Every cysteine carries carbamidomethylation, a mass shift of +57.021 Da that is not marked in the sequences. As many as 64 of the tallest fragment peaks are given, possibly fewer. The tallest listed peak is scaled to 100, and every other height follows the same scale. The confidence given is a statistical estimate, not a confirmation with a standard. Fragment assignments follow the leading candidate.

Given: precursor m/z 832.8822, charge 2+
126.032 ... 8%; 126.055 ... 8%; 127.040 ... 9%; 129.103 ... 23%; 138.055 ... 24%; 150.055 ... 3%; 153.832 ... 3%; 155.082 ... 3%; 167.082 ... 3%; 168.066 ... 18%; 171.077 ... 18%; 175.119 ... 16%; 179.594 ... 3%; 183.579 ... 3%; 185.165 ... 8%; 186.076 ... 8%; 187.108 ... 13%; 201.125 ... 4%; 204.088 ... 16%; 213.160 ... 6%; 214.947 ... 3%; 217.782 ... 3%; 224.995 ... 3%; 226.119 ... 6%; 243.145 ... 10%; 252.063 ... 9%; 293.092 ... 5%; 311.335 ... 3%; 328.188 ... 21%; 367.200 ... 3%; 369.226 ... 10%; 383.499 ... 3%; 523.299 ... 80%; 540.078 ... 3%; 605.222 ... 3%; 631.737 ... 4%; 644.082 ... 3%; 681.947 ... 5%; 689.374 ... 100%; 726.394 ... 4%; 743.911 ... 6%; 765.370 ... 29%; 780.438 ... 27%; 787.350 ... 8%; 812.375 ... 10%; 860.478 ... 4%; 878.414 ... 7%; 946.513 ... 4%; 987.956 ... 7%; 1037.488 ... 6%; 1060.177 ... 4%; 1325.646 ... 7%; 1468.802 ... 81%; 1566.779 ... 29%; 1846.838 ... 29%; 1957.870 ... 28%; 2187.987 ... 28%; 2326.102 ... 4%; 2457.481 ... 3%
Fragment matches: 175.119 -> y1 | 369.226 -> y3 | 523.299 -> y5 | 787.350 -> y7 | 243.145 -> b2 | 878.414 -> b8 | 689.374 -> y7-H3PO4 | 226.119 -> b2-NH3 | 780.438 -> b8-H3PO4
Top candidate: KNS(+79.97)LGQGIPS(+79.97)PGPPR, 90%
Elemental formula: C65H111N21O26P2 | Error: +0.8 ppm | Share of listed intensity explained: 33% | Bonds covered: 5 of 14 | Neutral mass: 1663.750 Da | Residues the ladder does not order: K1-N2, S3-I8, P9-S10, P11-G12

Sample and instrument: Sample: Exaiptasia diaphana. The sample: material: whole anemones; extract: TiO2 phosphopeptide enrichment after high pH fractionation. The protease used was trypsin. Charge deconvolution was applied to those fragments whose charge was readable.